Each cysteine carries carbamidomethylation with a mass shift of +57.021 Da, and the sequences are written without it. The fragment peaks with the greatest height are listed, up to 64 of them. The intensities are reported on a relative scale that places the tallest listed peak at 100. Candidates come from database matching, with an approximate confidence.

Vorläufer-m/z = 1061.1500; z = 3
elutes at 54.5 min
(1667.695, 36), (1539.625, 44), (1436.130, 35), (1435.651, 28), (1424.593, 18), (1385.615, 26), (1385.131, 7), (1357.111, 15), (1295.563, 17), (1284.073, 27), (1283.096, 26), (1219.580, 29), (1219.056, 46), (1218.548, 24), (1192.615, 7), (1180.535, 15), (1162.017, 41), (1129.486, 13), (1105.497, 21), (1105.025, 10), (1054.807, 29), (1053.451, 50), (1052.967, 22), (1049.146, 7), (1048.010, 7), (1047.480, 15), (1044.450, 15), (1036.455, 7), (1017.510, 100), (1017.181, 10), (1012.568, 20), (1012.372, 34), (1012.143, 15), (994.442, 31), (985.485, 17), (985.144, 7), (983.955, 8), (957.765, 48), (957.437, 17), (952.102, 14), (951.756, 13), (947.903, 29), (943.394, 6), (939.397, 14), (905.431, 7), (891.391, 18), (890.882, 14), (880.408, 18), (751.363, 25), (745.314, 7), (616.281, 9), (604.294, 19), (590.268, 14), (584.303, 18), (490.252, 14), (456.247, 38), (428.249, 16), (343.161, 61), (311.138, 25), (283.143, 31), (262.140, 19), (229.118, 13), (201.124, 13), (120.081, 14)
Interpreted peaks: 590.268 -> y4; 905.431 -> y7 +TTI; 1047.480 -> y18^2; 1162.017 -> y20^2 +ND; 1218.548 -> y21^2 +I; 1283.096 -> y22^2 +E; 1385.131 -> y24^2 +GF; 1435.651 -> y25^2 +T; 957.437 -> y25^3; 311.138 -> b2 +FY; 616.281 -> b5 +TGF; 745.314 -> b6 +E; 283.143 -> a2; 1054.807 -> prec-18^3; 120.081 -> imm F; 957.765 -> y25^3 13C; 1219.056 -> y21^2 13C
Putative peptide: FYTGFEINDQTGNALTENEMTTIHYDR picked at isotope +1 (prob. 90%)
Calculated mass: 3179.4142 Da
Intensity explained: 27%
Backbone bonds with an ion: 8 of 26
Protein: RNA helicase aquarius (AQR, O60306)
Organism: Homo sapiens

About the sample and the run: Sample species: Homo sapiens. Digestion enzyme: trypsin. Which fragmentation method? HCD.